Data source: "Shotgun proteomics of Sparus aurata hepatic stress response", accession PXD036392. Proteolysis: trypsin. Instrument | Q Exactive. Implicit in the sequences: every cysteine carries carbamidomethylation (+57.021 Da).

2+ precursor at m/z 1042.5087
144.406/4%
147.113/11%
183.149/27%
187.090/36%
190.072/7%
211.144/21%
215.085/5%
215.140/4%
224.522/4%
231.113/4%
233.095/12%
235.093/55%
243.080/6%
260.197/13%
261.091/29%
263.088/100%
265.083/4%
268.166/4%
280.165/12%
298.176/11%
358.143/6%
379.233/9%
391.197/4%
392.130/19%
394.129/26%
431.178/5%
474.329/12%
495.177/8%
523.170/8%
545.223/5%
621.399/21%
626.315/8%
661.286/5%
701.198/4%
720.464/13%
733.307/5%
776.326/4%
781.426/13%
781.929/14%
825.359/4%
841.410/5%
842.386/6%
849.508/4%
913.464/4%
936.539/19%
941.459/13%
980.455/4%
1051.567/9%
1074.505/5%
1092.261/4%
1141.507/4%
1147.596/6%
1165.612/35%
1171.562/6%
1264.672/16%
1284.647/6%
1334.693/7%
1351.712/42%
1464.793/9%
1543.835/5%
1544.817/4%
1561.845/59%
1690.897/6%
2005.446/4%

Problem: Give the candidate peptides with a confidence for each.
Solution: MMMEPLSVNDSEVFTIIK
Match probability: 99%

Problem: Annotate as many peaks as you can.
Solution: {"147.113": "y1", "183.149": "internal-PL-28", "211.144": "internal-PL", "215.140": "internal-TI", "233.095": "internal-ME-28", "235.093": "a2", "243.080": "internal-ME-18", "260.197": "y2", "261.091": "internal-ME", "263.088": "b2", "280.165": "internal-PLS-18", "298.176": "internal-PLS", "358.143": "internal-MEP", "392.130": "internal-MME", "394.129": "b3", "431.178": "internal-DSEV", "474.329": "y4", "495.177": "a4", "523.170": "b4", "621.399": "y5", "626.315": "internal-PLSVND", "720.464": "y6", "733.307": "b6", "781.426": "y14(2+)", "781.929": "y14(2+)+i", "849.508": "y7", "936.539": "y8", "1051.567": "y9", "1147.596": "y10-18", "1165.612": "y10", "1264.672": "y11", "1334.693": "y12-17", "1351.712": "y12", "1464.793": "y13", "1543.835": "y14-18", "1544.817": "y14-17", "1561.845": "y14", "1690.897": "y15"}

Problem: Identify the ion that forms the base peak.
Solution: The ion b2 accounts for m/z 263.088: the first 2 residues (MM), charge 1+.

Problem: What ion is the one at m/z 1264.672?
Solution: m/z 1264.672 corresponds to y11, i.e. the last 11 residues (VNDSEVFTIIK), charge 1+.

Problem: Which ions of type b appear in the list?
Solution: b2, b3, b4 and b6.

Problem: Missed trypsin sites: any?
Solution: Missed sites: 0.